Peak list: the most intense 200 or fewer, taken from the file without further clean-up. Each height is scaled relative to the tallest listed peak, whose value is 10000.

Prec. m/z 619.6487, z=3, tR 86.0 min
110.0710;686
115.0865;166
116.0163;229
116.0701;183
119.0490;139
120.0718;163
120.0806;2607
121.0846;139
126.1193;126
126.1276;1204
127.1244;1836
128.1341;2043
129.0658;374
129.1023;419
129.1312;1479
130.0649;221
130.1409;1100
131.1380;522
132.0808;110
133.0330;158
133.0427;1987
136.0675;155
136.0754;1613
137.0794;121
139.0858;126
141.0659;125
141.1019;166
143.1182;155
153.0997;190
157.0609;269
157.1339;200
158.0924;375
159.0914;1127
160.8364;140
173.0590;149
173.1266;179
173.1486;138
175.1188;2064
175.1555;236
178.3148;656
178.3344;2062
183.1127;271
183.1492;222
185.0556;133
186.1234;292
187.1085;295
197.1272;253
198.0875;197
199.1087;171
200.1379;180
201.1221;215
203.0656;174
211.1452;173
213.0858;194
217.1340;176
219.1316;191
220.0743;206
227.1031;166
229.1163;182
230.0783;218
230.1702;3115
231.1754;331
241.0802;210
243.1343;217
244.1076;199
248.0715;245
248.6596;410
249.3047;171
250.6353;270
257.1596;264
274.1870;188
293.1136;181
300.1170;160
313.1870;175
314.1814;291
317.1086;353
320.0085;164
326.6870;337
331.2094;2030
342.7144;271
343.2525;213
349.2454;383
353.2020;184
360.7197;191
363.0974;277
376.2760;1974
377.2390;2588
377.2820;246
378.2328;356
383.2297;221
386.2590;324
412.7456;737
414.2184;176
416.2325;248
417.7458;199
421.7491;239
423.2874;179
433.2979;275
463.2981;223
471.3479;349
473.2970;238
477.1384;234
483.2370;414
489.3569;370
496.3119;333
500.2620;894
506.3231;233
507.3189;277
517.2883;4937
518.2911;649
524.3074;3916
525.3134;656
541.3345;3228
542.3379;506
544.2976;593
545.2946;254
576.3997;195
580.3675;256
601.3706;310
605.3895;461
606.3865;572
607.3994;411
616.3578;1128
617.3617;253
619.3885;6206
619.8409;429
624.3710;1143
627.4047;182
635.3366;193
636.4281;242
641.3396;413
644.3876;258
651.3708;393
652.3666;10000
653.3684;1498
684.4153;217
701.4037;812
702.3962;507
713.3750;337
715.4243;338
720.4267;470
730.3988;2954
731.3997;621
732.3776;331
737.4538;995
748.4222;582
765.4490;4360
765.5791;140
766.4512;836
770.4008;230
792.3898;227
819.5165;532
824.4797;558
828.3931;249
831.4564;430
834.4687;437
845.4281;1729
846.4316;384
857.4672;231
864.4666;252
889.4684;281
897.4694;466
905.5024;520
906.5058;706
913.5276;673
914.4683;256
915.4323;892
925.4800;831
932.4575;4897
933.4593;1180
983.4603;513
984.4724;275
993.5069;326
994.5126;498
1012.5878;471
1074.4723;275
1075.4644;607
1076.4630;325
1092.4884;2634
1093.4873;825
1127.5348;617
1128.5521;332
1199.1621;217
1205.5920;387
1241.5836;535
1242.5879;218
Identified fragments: 120.0806 -> imm. F, 121.0846 -> imm. F isotope, 126.1193 -> reporter, 126.1276 -> reporter, 127.1244 -> reporter, 128.1341 -> reporter, 129.1312 -> reporter, 130.1409 -> reporter, 131.1380 -> reporter, 133.0427 -> imm. C(cam), 158.0924 -> y(1)-NH3, 159.0914 -> imm. W, 175.1188 -> y(1), 185.0556 -> internal SD-H2O, 203.0656 -> internal SD, 220.0743 -> internal C[+57.0215]S-CO, 230.0783 -> internal DN, 230.1702 -> tag ion, 231.1754 -> tag ion isotope, 244.1076 -> internal WG, 248.0715 -> internal C[+57.0215]S, 250.6353 -> y(4)-NH3++, 257.1596 -> y(2)-NH3, 274.1870 -> y(2), 314.1814 -> y(3)-NH3, 317.1086 -> internal SDN, 331.2094 -> y(3), 349.2454 -> a(1), 363.0974 -> internal C[+57.0215]SD, 377.2390 -> b(1), 477.1384 -> internal C[+57.0215]SDN, 496.3119 -> a(2), 500.2620 -> y(4)-NH3, 517.2883 -> y(4), 518.2911 -> y(4) isotope, 524.3074 -> b(2), 525.3134 -> b(2) isotope, 616.3578 -> y(5), 617.3617 -> y(5) isotope, 624.3710 -> a(3), 635.3366 -> b(3)-NH3, 652.3666 -> b(3), 653.3684 -> b(3) isotope, 713.3750 -> y(6)-NH3, 730.3988 -> y(6), 731.3997 -> y(6) isotope, 737.4538 -> a(4), 748.4222 -> b(4)-NH3, 765.4490 -> b(4), 766.4512 -> b(4) isotope, 828.3931 -> y(7)-NH3, 845.4281 -> y(7), 846.4316 -> y(7) isotope, 915.4323 -> y(8)-NH3, 925.4800 -> b(5), 932.4575 -> y(8), 933.4593 -> y(8) isotope, 1074.4723 -> y(9)-H2O, 1075.4644 -> y(9)-NH3, 1076.4630 -> y(9)-NH3 isotope, 1092.4884 -> y(9), 1093.4873 -> y(9) isotope, 1127.5348 -> b(7), 1241.5836 -> b(8), 1242.5879 -> b(8) isotope
Candidates, best first:
* [+229.1629]-FFQLC[+57.0215]SDNVWGVR (99%)
Modifications: a TMT 6/10/11-plex tag on the N-terminus and carbamidomethylation on C5 | Chemical formula: C82[13C]4H126N21[15N]O22S | Bond coverage: 12 of 12 | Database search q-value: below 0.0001 | Protein: Serine/threonine-protein phosphatase 4 regulatory subunit 1 (PPP4R1, Q8TF05) | Residues: 257-269 | Measured neutral mass: 1855.924 Da | Stretches of unproven order: none

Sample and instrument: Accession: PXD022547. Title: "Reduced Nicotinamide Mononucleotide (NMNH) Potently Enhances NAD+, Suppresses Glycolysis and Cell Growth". Organism: Homo sapiens. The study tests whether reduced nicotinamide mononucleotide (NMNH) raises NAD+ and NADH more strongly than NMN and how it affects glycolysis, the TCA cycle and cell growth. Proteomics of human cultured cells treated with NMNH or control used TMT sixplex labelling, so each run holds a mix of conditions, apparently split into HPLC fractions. Recorded for this sample: material: cultured cells. Digest: trypsin. MS instrument: Orbitrap Fusion Lumos | fragmentation: HCD.